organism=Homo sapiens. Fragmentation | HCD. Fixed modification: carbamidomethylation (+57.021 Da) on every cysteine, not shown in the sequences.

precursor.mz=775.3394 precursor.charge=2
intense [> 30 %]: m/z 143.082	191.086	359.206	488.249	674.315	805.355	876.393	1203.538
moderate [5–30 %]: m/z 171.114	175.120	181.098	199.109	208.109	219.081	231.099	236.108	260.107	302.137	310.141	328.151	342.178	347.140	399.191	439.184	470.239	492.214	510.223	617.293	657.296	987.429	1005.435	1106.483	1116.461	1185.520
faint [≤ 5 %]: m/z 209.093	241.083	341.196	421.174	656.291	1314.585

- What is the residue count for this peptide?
  The peptide is 14 residues long.

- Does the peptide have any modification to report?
  The answer is no.

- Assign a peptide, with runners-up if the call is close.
  SMQPTEAMGEEPSR - high

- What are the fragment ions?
  171.114	internal PT-CO
175.120	y1
181.098	internal PT-H2O
191.086	a2
199.109	internal PT
219.081	b2
231.099	internal TE
260.107	internal MQ
302.137	internal TEA
310.141	internal PTE-H2O
328.151	internal PTE
341.196	y3-H2O
342.178	y3-NH3
347.140	b3
359.206	y3
399.191	internal PTEA
470.239	y4-H2O
488.249	y4
617.293	y5
674.315	y6
805.355	y7
876.393	y8
987.429	y9-H2O
1005.435	y9
1106.483	y10
1185.520	y11-H2O
1203.538	y11

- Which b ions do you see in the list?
  b2 and b3.

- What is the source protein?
  Intercellular adhesion molecule 3 (ICAM3, P32942), residues 532 to 545.

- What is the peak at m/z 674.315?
  The peak at m/z 674.315 belongs to y6, i.e. the last 6 residues (GEEPSR), charge 1+.